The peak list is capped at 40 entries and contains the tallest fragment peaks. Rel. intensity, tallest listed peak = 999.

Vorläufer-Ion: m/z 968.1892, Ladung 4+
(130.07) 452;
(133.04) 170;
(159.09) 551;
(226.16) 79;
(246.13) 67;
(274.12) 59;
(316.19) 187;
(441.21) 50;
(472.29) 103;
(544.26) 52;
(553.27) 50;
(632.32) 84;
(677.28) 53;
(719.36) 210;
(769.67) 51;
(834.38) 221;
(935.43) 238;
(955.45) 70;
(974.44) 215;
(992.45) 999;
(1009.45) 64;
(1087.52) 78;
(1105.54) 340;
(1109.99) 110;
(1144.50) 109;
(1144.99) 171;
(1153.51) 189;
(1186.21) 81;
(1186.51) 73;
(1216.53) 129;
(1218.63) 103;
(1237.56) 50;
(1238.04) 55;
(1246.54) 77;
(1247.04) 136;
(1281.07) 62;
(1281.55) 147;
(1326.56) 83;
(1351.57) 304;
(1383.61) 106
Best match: GTQTAKEEMEMDPKPDLDSDSWC(+57.02)LLGTDSC(+57.02)RPSL
Certainty: very likely, 90%
Also possible: none
Modifications: carbamidomethylation on C23 and carbamidomethylation on C30
Elemental formula: C159H253N43O61S4
Theoretical neutral mass: 3868.6900 Da
Error: +9.7 ppm
Intensity explained: 79%
Protein: Serine/threonine-protein kinase Nek9 (NEK9, Q8TD19)
Measured neutral mass: 3868.728 Da
Order not shown by the fragments: G1-D12, P13-D20, P32-L34
Peak labels:
(130.07) 452 <n/a>;
(133.04) 170 <imm(C(cam))>;
(159.09) 551 <imm(W)>;
(226.16) 79 <internal PK>;
(246.13) 67 <internal C(+57.02)L-CO>;
(274.12) 59 <internal C(+57.02)L>;
(316.19) 187 <y3>;
(441.21) 50 <b5-H2O>;
(472.29) 103 <y4>;
(544.26) 52 <y10-H2O++>;
(553.27) 50 <y10++>;
(632.32) 84 <y5>;
(677.28) 53 <n/a>;
(719.36) 210 <y6>;
(769.67) 51 <n/a>;
(834.38) 221 <y7>;
(935.43) 238 <y8>;
(955.45) 70 <n/a>;
(974.44) 215 <y9-H2O>;
(992.45) 999 <y9>;
(1009.45) 64 <n/a>;
(1087.52) 78 <y10-H2O>;
(1105.54) 340 <y10>;
(1109.99) 110 <b20++>;
(1144.50) 109 <b21-H2O++>;
(1144.99) 171 <b21-NH3++>;
(1153.51) 189 <b21++>;
(1186.21) 81 <n/a>;
(1186.51) 73 <n/a>;
(1216.53) 129 <n/a>;
(1218.63) 103 <y11>;
(1237.56) 50 <n/a>;
(1238.04) 55 <b22-NH3++>;
(1246.54) 77 <b22++>;
(1247.04) 136 <b22++ isotope>;
(1281.07) 62 <n/a>;
(1281.55) 147 <n/a>;
(1326.56) 83 <b23++>;
(1351.57) 304 <b12>;
(1383.61) 106 <n/a>

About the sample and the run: Derived from Homo sapiens. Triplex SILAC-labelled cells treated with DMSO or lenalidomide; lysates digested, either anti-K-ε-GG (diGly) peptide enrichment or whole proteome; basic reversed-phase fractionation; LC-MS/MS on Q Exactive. Sample conditions: extract: whole proteome; method: triplex SILAC (light/medium/heavy), basic reversed-phase fractionation, Q Exactive; silac mix: light lenalidomide 1 uM, medium lenalidomide 10 uM, heavy DMSO; fraction: 01. Fragmentation | HCD.